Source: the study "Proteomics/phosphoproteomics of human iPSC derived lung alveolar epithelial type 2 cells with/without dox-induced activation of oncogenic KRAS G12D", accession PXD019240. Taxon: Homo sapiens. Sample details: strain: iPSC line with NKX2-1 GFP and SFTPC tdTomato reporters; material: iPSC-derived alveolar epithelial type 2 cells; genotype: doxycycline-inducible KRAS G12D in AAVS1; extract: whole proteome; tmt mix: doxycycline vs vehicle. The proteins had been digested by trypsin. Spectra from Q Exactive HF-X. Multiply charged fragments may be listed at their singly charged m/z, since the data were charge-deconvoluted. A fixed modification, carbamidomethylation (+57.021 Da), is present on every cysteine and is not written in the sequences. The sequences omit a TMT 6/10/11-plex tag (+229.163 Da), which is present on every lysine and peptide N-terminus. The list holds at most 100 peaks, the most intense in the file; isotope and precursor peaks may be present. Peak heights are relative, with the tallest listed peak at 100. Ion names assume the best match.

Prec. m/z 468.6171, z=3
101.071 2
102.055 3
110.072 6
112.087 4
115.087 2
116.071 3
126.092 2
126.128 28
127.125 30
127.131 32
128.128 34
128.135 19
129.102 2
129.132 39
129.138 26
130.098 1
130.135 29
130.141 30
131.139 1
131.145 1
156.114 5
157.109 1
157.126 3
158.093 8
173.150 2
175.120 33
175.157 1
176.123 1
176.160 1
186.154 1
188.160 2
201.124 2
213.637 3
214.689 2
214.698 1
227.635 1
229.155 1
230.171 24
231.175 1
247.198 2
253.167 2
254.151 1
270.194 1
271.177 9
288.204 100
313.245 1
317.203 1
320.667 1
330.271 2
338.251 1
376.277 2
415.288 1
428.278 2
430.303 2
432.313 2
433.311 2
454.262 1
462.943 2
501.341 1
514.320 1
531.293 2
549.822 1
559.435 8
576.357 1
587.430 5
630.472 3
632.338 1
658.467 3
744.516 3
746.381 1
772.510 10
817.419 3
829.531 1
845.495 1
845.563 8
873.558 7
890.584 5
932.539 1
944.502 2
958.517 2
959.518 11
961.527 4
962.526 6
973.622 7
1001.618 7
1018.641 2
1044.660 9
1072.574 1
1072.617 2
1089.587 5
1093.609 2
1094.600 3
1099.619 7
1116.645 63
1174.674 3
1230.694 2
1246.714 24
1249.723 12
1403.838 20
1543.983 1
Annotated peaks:
  288.204 y2
  1116.645 b6
  129.132 tag reporter
  128.128 tag reporter
  175.120 y1
  127.131 tag reporter
  130.141 tag reporter
  127.125 tag reporter
  130.135 tag reporter
  126.128 tag reporter
  129.138 tag reporter
  230.171 tag ion
  1403.838 prec
  128.135 tag reporter
  772.510 b3
  271.177 y2-NH3
  158.093 y1-NH3
  845.563 a4
  559.435 a1
  1001.618 b5
  873.558 b4
  973.622 a5
  1099.619 b6-NH3
  587.430 b1
  112.087 immonium R-NH3
  658.467 b2
  817.419 y7
  744.516 a3
  630.472 a2
  531.293 y4
  462.943 prec-NH3+++
  428.278 b4-H2O++
  101.071 immonium Q
  176.123 y1 iso1
  157.109 y1-H2O
  231.175 tag ion iso1
  270.194 y2-H2O
  632.338 y5
  131.145 tag reporter
  549.822 b6-H2O++
  131.139 tag reporter
  746.381 y6
Top hit: KANTQDLR - secure, 99%
Modifications: only the fixed ones | Formula: C54[13C]8H108N16[15N]2O18 | Mass error: -0.2 ppm | Bond coverage: 7 of 7 | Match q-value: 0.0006 | Source protein: Rho-associated protein kinase 1 (ROCK1, Q13464) | Organism: Homo sapiens | Order taken from the database: none